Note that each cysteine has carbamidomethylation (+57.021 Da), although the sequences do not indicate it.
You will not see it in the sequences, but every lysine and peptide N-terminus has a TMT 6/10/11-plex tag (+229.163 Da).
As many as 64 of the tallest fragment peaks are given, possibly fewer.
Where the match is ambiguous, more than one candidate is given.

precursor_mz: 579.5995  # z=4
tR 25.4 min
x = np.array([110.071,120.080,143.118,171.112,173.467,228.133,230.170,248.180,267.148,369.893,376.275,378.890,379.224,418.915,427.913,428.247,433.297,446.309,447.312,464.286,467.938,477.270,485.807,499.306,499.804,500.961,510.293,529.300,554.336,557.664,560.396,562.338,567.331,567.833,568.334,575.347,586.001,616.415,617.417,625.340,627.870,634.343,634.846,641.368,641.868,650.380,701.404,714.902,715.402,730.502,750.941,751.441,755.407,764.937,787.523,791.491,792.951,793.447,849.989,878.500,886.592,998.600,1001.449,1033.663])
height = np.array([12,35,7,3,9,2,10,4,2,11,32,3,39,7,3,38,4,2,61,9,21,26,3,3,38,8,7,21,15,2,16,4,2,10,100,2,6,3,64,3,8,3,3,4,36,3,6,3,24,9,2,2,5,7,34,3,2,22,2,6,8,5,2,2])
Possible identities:
1. KNPEAHFFVGLGLAK (firm, 99%)
Mods: only the fixed ones
Formula: C101[13C]12H178N23[15N]3O25
Share of listed intensity explained: 80%
Backbone bonds with an ion: 11 of 14
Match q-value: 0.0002
From protein: Metallo-beta-lactamase domain-containing protein (CTHT_0035210, G0S6Q4)
Location: 228-242
Labelled peaks: 110.071 [imm H], 120.080 [imm F], 143.118 [int(GL-CO)], 171.112 [int(GL)], 228.133 [int(GLG)], 230.170 [cleaved tag], 376.275 [y1], 379.224 [b6^3], 428.247 [b7^3], 447.312 [y2], 464.286 [b4^2], 477.270 [b8^3], 499.804 [b5^2], 510.293 [b9^3], 529.300 [b10^3], 560.396 [y3], 568.334 [b6^2], 575.347 [prec-NH3^4], 586.001 [b12^3], 617.417 [y4], 641.868 [b7^2], 715.402 [b8^2], 730.502 [y5], 764.937 [b9^2], 787.523 [y6], 793.447 [b10^2], 849.989 [b11^2], 878.500 [b12^2], 886.592 [y7], 998.600 [b5], 1033.663 [y8]

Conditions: Sample: Thermochaetoides thermophila. Enzyme: trypsin. The mass spectrometer used was Q Exactive Plus, with HCD as the fragmentation method.